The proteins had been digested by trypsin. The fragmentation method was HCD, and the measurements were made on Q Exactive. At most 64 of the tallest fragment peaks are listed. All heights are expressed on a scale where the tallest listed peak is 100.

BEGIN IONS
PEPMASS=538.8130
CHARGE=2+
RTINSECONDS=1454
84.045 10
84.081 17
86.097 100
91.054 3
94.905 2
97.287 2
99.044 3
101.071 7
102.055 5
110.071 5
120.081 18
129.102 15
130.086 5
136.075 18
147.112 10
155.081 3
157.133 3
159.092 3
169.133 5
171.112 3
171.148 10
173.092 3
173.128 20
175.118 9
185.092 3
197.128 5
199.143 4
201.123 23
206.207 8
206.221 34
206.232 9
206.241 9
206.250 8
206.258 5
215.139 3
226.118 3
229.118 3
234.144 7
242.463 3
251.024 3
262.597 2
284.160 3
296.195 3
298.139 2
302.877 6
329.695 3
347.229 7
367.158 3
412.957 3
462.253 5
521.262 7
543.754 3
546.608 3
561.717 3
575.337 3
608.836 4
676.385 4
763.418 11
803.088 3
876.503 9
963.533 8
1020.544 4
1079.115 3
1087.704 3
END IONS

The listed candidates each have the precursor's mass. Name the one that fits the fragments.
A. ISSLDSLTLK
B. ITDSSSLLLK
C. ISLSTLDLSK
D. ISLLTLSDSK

Answer: C
Totals of matched b and y ions: 5 for A, 3 for B, 10 for C and 6 for D.

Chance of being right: 99%
Assigned peaks: 86.097 immonium L/I, 201.123 b(2), 173.128 a(2), 84.081 immonium K-17, 129.102 y(1)-18, 763.418 y(7), 147.112 y(1), 876.503 y(8), 963.533 y(9), 234.144 y(2), 347.229 y(3), 197.128 internal-TL-18, 462.253 y(4), 130.086 y(1)-17, 676.385 y(6), 229.118 internal-LD, 575.337 y(5), 296.195 b(3)-18, 215.139 internal-TL